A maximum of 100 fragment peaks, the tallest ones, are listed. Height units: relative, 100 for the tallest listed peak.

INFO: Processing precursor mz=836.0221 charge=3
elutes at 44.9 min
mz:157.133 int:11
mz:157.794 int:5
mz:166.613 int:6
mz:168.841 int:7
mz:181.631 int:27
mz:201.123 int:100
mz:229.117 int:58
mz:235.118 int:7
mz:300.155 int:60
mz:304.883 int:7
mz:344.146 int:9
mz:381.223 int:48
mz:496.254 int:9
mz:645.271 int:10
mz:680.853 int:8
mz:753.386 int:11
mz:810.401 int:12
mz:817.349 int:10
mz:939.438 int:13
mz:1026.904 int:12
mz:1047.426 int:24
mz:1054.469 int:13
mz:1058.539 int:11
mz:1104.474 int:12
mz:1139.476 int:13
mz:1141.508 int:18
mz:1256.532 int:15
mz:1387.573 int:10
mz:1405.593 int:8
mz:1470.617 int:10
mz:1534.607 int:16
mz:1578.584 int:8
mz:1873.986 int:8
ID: DIAITDDEVM(ox)MDSDEGSGLDPHK
Confidence: highly likely, 90%
Other possibilities: DIAITDDEVMM(ox)DSDEGSGLDPHK [less likely, 10%]
The site of the modification is ambiguous.
Modifications: oxidation on M10 | Chemical formula: C101H160N26O44S2 | Precursor error: -3.1 ppm | Bonds covered: 14 of 22 | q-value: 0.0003 | Protein match: Congo red hypersensitive protein 2 (UTR2, P32623) | Location: 327-349 | Measured neutral mass: 2505.044 Da | Stretches of unproven order: D1-I2, T5-E8, S17-L19, P21-K23
Annotation (best match): 201.123 -> a2 | 300.155 -> b3 | 229.117 -> b2 | 381.223 -> y3 | 1047.426 -> y19^2 | 1141.508 -> y11 | 1534.607 -> y14 | 1256.532 -> y12 | 1139.476 -> y21^2 | 1054.469 -> y10 | 939.438 -> y9 | 810.401 -> y8 | 753.386 -> y7 | 1470.617 -> y14-CH4SO | 817.349 -> y15^2 | 1387.573 -> y13 | 496.254 -> y4 | 344.146 -> int(DEV) | 235.118 -> int(PH)

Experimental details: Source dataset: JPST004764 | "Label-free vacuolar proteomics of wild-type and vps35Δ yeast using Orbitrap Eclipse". This sample is of Saccharomyces cerevisiae origin. Experimental condition: strain: BY4741; material: isolated vacuoles; genotype: vps35 deletion; time: stationary phase. Enzymatic digestion was performed using trypsin. MS2 spectra: HCD, acquired on Orbitrap Eclipse.